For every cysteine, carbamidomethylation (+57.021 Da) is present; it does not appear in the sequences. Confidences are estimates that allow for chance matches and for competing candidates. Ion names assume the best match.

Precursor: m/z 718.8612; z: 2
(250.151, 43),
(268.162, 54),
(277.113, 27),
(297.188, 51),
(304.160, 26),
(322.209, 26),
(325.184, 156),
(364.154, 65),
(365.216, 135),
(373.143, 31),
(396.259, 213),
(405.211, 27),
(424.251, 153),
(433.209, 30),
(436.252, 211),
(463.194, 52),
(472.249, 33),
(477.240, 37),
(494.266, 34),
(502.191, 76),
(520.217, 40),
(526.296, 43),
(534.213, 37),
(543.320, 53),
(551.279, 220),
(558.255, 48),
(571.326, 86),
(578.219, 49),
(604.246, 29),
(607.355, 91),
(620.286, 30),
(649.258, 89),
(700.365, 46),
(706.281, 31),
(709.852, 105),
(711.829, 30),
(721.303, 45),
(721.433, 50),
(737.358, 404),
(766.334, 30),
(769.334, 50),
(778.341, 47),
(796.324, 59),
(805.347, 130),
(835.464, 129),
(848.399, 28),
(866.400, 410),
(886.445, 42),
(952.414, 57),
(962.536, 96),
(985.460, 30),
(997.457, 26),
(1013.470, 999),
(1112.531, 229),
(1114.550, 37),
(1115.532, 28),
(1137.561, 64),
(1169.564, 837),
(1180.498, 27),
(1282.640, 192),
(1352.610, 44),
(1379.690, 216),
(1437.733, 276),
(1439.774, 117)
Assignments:
250.151: b3-18
268.162: b3
304.160: y2
365.216: b4
433.209: y3
436.252: b5
709.852: p-18(2+)
848.399: b9
1115.532: b11-18
1169.564: y10
1282.640: y11
1379.690: y12
Rank 1: GPLPAEDPAREER
Confidence in the match: 0.90
Runners-up: GPLPADEPAREER, probability 0.10
Mods: none
Chemical formula: C60H97N19O22
Monoisotopic mass: 1435.7056 Da
Precursor error: +1.6 ppm
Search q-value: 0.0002
Protein match: Plectin (Plec, Q9QXS1)
Location: 131-143
Precursor neutral mass: 1435.708 Da

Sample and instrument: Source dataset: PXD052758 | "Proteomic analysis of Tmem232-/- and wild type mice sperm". The sample is from Mus musculus. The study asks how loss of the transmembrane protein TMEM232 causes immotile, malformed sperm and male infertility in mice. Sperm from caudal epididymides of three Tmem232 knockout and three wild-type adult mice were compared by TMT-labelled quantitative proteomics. Digestion of the proteins employed trypsin. Instrument of acquisition: timsTOF Pro. Note that fragments of known charge are reported as if singly charged.